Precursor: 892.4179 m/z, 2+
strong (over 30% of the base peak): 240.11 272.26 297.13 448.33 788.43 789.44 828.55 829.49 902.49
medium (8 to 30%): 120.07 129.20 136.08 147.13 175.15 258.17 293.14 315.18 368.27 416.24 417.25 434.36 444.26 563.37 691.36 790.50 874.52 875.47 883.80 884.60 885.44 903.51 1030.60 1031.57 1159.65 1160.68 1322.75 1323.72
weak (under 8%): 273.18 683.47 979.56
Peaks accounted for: y1 (175.15), y4 (448.33), y5 (563.37), y7 (691.36), y8 (788.43), y9 (902.49), y10 (1030.60), y11 (1159.65), y12 (1322.75), b2 (258.17), b3 (315.18), b2-H2O (240.11), b3-H2O (297.13), b4-H2O (444.26), b8-NH3 (979.56), a4 (434.36), precursor-H2O^2 (883.80), Imm-F (120.07), Imm-Y (136.08), y8 isotope (789.44), y9 isotope (903.51), y10 isotope (1031.57), y11 isotope (1160.68), y12 isotope (1323.72)
Assignment: EQGFYEKNPGADTATR
Estimated confidence: secure
Lower-ranked matches: nothing close
Modifications: none
Chemical formula: C76H114N22O28
Precursor mass error: +2.2 ppm
Matched intensity: 67%
Bonds covered: 11 of 15
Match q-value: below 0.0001
Source protein: sn-glycerol-3-phosphate-binding periplasmic protein UgpB (ugpB, P0AG81)
Protein positions: 359-374
Precursor neutral mass: 1782.821 Da
Order not shown by the fragments: E1-Q2, G10-A11, T13-T15

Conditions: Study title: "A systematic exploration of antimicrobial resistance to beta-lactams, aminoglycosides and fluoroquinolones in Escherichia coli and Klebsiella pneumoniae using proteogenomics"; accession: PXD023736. The material is from Escherichia coli. The sample: material: cell pellet; medium: Mueller-Hinton II broth; time: overnight culture. The peptides result from digestion with trypsin. These are HCD spectra acquired on Orbitrap Fusion Lumos. Fragment m/z values are accurate only to about 0.5.